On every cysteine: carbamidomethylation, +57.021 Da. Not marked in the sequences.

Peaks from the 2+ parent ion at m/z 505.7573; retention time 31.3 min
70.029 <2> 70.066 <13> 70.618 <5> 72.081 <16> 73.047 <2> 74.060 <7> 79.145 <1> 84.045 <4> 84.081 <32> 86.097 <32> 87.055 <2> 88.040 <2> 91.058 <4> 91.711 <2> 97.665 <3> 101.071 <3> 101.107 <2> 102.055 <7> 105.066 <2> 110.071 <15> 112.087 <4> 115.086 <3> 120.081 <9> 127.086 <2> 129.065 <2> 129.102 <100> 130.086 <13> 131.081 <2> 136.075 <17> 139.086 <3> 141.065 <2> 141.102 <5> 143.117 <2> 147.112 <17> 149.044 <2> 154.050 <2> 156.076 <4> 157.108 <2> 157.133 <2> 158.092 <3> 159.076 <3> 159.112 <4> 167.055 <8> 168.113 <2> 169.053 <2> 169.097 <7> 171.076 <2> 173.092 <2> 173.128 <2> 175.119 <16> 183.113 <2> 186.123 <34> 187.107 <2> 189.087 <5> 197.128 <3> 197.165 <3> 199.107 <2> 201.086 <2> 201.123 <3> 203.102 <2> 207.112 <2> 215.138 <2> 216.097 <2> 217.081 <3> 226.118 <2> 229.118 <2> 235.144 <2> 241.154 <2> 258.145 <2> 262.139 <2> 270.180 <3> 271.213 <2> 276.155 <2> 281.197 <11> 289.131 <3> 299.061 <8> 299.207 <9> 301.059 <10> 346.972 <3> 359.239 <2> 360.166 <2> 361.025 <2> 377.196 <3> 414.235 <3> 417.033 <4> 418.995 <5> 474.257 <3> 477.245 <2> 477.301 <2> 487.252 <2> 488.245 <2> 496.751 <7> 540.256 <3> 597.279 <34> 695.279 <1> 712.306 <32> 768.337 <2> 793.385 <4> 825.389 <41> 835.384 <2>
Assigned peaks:
- 175.119: y1 +R
- 377.196: y3 +AM
- 540.256: y4 +Y
- 597.279: y5 +G
- 712.306: y6 +D
- 825.389: y7 +L
- 477.245: y8^2 +K
- 186.123: b2 +GK
- 299.207: b3 +L
- 414.235: b4 +D
- 157.108: y1-H2O
- 158.092: y1-NH3
- 289.131: y2-NH3
- 360.166: y3-NH3
- 695.279: y6-NH3
- 168.113: b2-H2O
- 169.097: b2-NH3
- 281.197: b3-H2O
- 199.107: b4-NH3^2
- 271.213: a3
- 496.751: prec-H2O^2
- 84.081: immonium K-NH3
- 86.097: immonium L/I
- 88.040: immonium D
- 101.107: immonium K
- 112.087: immonium R-NH3
- 136.075: immonium Y
First choice: GKLDGYAMR (very strong, 99%)
Mods: none | Precursor mass error: -1.4 ppm | Matched intensity: 45% | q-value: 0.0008 | Precursor neutral mass: 1009.500 Da

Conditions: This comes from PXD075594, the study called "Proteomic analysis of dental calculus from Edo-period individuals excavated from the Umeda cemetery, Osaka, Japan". Conditions of this sample: organism: Homo sapiens; material: dental calculus (archaeological). Protein digestion was performed with trypsin. The peptide ions were fragmented by HCD; the mass spectrometer was Q Exactive Plus.